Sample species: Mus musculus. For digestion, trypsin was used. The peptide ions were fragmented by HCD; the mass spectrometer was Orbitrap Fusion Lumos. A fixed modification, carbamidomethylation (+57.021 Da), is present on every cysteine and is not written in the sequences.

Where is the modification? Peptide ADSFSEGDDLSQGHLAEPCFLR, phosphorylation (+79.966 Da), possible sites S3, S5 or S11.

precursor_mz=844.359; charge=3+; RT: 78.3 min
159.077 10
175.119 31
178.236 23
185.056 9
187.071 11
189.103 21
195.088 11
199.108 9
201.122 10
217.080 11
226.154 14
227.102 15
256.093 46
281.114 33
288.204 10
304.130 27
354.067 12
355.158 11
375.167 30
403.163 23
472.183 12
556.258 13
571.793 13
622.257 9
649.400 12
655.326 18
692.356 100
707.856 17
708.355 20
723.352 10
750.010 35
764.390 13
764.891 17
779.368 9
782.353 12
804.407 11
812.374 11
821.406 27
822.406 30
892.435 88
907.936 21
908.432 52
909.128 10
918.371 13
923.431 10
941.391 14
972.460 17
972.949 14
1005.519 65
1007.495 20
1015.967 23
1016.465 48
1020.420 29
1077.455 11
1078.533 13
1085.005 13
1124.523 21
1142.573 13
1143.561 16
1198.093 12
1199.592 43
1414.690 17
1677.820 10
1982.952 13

The position is S3, as in ADS(+79.97)FSEGDDLSQGHLAEPCFLR. The ions b3+ at 354.067 and y18++ at 1015.967 fit S3 and not S5. Evidence: y12++ at 707.856, y16++ at 907.936 and y18++ at 1015.967. Fits S3. Does not fit S11.

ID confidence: 99%
Annotation: a2+ (159.077), y1+ (175.119), b2+ (187.071), internal-GH (195.088), internal-EP-CO (199.108), internal-LS (201.122), internal-SE (217.080), internal-EP (227.102), b3-H3PO4+ (256.093), y2+ (288.204), b3+ (354.067), b4-H3PO4+ (403.163), y9++ (571.793), y11-H2O++ (655.326), y5+ (692.356), y12++ (707.856), y12++ isotope (708.355), y13++ (764.390), y13++ isotope (764.891), y6+ (821.406), y7+ (892.435), y16++ (907.936), y17++ (972.460), y8+ (1005.519), y18++ (1015.967), y18++ isotope (1016.465), y9+ (1142.573), y10+ (1199.592), y12+ (1414.690)